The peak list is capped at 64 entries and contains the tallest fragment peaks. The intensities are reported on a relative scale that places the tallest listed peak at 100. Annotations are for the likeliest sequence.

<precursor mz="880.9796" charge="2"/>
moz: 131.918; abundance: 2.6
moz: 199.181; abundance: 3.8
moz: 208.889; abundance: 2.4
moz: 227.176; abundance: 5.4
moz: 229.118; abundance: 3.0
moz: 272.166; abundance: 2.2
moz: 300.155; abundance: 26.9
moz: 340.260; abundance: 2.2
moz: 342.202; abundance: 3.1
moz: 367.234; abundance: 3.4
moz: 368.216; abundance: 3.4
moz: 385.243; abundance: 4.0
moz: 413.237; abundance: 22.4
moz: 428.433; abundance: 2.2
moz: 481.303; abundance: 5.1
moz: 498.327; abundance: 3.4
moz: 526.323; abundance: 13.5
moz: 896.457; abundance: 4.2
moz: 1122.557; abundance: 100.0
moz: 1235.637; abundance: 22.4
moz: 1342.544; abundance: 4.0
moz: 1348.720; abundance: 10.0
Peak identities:
896.46,y8+
1122.56,y10+
1235.64,y11+
1348.72,y12+
300.16,b3+
413.24,b4+
526.32,b5+
385.24,a4+
498.33,a5+
199.18,int LL-CO
227.18,int LL
229.12,int DL
340.26,int LLL
342.20,int DLL
What it could be: {"ADLLLLPEAYLGGYPR": "90%"}
Molecular formula: C83H129N19O23 | Precursor mass error: -3.5 ppm | Intensity explained: 90% | Bond coverage: 5 of 15 | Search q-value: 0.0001 | Measured neutral mass: 1759.945 Da

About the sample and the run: Taxon: Verticillium dahliae JR2. Sample conditions: strain: JR2; material: mycelium; medium: potato dextrose medium; time: 72 h growth; extract: GFP-Trap affinity pull-down. The sample was digested using trypsin. MS/MS acquired on Q Exactive HF. Fragment m/z values are singly charged equivalents where a charge could be assigned, and as recorded otherwise.